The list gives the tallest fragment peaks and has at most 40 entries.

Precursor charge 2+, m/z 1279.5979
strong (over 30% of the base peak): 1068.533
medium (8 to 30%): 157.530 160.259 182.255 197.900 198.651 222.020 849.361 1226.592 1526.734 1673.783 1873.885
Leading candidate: AEAQGDLAEFDETLPLDEEAAAPR
Reliability: 0.60
Peak annotations: y10 1068.533, y14 1526.734, y15 1673.783, y17 1873.885

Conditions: Organisms in this study: Spodoptera frugiperda and Trichoplusia ni. enzyme=trypsin. Where isotope peaks gave a fragment's charge, it was converted to its singly charged m/z.